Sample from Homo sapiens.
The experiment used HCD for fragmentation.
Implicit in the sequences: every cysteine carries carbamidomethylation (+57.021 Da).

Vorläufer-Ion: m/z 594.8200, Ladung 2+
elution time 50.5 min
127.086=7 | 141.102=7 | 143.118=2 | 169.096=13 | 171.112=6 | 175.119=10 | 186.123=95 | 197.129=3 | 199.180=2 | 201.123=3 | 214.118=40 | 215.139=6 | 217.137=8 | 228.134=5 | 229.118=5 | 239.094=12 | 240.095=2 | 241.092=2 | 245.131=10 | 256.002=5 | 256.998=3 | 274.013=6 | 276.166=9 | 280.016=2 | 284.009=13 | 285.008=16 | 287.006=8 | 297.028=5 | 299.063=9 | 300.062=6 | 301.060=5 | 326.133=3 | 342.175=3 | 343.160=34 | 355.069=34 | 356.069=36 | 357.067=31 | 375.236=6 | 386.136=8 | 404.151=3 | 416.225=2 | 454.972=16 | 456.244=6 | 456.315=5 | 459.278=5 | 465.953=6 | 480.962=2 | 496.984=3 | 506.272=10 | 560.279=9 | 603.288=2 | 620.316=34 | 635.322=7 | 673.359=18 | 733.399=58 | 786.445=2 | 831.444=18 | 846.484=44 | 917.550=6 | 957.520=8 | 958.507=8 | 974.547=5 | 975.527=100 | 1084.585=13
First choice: NVQ[Deamidated]ILNMVTR
Assignment confidence: 99%
Molecular formula: C50H89N15O16S; Monoisotopic mass: 1187.6332 Da
What each peak is:
127.086=7 <?> | 141.102=7 <?> | 143.118=2 <?> | 169.096=13 <?> | 171.112=6 <?> | 175.119=10 <y1> | 186.123=95 <a2> | 197.129=3 <?> | 199.180=2 <?> | 201.123=3 <int VT> | 214.118=40 <b2> | 215.139=6 <?> | 217.137=8 <?> | 228.134=5 <int LN> | 229.118=5 <int VQ[Deamidated]> | 239.094=12 <?> | 240.095=2 <?> | 241.092=2 <?> | 245.131=10 <?> | 256.002=5 <?> | 256.998=3 <?> | 274.013=6 <?> | 276.166=9 <y2> | 280.016=2 <?> | 284.009=13 <?> | 285.008=16 <?> | 287.006=8 <?> | 297.028=5 <?> | 299.063=9 <?> | 300.062=6 <?> | 301.060=5 <?> | 326.133=3 <b3-17> | 342.175=3 <?> | 343.160=34 <b3> | 355.069=34 <?> | 356.069=36 <?> | 357.067=31 <?> | 375.236=6 <y3> | 386.136=8 <?> | 404.151=3 <?> | 416.225=2 <?> | 454.972=16 <?> | 456.244=6 <b4> | 456.315=5 <?> | 459.278=5 <?> | 465.953=6 <?> | 480.962=2 <?> | 496.984=3 <?> | 506.272=10 <y4> | 560.279=9 <?> | 603.288=2 <y5-17> | 620.316=34 <y5> | 635.322=7 <?> | 673.359=18 <?> | 733.399=58 <y6> | 786.445=2 <?> | 831.444=18 <?> | 846.484=44 <y7> | 917.550=6 <?> | 957.520=8 <y8-18> | 958.507=8 <y8-17> | 974.547=5 <?> | 975.527=100 <y8> | 1084.585=13 <?>